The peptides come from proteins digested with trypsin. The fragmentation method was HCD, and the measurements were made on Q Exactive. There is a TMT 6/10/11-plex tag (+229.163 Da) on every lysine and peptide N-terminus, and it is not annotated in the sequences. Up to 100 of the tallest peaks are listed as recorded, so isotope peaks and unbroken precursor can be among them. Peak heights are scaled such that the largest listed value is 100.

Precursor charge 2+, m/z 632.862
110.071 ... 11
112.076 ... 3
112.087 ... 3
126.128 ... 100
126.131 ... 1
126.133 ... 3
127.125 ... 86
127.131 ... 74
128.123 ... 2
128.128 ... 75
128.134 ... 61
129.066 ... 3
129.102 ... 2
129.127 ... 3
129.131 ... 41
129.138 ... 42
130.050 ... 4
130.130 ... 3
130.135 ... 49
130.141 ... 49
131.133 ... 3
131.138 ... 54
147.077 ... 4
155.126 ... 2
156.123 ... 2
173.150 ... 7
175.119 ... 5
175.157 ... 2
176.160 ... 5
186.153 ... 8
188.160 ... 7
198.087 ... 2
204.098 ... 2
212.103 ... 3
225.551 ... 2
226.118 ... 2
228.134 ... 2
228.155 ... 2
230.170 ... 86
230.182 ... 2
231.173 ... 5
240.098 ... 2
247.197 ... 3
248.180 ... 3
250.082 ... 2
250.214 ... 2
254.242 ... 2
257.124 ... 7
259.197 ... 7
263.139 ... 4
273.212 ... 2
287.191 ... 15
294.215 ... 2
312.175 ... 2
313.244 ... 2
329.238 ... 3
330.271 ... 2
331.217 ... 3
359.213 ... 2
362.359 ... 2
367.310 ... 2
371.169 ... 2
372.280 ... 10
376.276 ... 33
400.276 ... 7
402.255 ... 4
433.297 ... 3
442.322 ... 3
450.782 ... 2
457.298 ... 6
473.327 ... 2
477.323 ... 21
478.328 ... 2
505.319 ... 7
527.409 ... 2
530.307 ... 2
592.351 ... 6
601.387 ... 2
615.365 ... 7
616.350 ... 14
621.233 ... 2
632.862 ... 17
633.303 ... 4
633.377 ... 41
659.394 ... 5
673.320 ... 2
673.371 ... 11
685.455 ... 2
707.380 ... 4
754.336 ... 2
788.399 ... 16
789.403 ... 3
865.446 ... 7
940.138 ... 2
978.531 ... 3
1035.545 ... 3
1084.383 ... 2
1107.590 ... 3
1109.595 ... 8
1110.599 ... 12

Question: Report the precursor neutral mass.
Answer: Applying (m/z − 1.00728) × 2 yields 1263.709 Da.

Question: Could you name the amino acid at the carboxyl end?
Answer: Lysine, written K.

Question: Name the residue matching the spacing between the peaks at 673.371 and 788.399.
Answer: The distance between the peaks is 115.028, which fits the residue mass of aspartate (D), 115.027.

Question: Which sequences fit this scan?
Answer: {"GLGTDDTK": "99%"}

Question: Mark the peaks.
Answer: 126.13 tag reporter; 126.13 tag reporter; 126.13 tag reporter; 127.13 tag reporter; 127.13 tag reporter; 128.12 tag reporter; 128.13 tag reporter; 128.13 tag reporter; 129.13 tag reporter; 129.13 tag reporter; 129.14 tag reporter; 130.13 tag reporter; 130.14 tag reporter; 130.14 tag reporter; 131.13 tag reporter; 131.14 tag reporter; 230.17 cleaved tag; 231.17 cleaved tag iso1; 259.20 a1; 287.19 b1; 372.28 a2; 376.28 y1; 400.28 b2; 457.30 b3; 477.32 y2; 478.33 y2 iso1; 592.35 y3; 632.86 precursor^2; 673.37 b5; 707.38 y4; 788.40 b6; 789.40 b6 iso1; 865.45 y6; 978.53 y7

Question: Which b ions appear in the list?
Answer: b1, b2, b3, b5 and b6.